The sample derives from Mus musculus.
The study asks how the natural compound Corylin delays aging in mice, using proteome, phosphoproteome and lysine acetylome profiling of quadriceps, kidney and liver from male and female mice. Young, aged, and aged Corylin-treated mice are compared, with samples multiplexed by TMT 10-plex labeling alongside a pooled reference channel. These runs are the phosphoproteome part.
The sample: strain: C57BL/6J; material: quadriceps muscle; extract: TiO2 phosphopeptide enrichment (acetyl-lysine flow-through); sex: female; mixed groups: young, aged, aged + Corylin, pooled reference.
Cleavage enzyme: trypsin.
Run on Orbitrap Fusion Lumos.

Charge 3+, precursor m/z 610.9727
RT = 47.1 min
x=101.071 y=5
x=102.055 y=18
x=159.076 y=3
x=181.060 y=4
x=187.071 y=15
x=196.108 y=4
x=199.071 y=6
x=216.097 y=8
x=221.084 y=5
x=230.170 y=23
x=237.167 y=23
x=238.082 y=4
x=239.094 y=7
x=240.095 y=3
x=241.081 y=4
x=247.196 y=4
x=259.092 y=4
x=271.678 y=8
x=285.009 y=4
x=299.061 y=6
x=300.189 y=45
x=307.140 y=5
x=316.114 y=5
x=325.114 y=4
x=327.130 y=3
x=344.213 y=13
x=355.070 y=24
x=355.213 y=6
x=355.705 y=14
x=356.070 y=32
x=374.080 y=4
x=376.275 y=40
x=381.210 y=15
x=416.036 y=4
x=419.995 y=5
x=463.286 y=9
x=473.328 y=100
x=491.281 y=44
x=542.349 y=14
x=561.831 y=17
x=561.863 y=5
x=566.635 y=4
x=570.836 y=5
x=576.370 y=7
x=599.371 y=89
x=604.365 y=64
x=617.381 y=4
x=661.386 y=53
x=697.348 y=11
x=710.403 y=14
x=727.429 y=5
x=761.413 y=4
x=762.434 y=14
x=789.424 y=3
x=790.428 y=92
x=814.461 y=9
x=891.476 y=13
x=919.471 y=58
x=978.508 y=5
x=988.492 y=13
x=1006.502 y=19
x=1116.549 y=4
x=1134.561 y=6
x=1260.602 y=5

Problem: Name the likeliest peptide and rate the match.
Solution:
1) [+229.1629]-NFLGEESQGS[+79.9663]PK[+229.1629] 99%

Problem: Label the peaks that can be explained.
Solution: 101.071 = imm(Q); 102.055 = imm(E); 159.076 = internal-GE-CO; 187.071 = internal-GE; 216.097 = internal-SQ; 230.170 = whole tag; 237.167 = y2++; 241.081 = internal-EE-H2O; 259.092 = internal-EE; 271.678 = y3-H3PO4++; 300.189 = y4-H3PO4++; 316.114 = internal-GEE; 344.213 = b1; 376.275 = y1; 463.286 = a2; 473.328 = y2; 491.281 = b2; 542.349 = y3-H3PO4; 576.370 = a3; 599.371 = y4-H3PO4; 604.365 = b3; 661.386 = b4; 697.348 = y4; 727.429 = y5-H3PO4; 762.434 = a5; 790.428 = b5; 814.461 = y6-H3PO4; 891.476 = a6; 919.471 = b6; 978.508 = a7; 988.492 = b7-H2O; 1006.502 = b7; 1116.549 = b8-H2O; 1134.561 = b8; 1260.602 = b10-H3PO4

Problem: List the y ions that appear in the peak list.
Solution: y1, y2 and y4.

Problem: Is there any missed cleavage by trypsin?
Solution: No missed sites.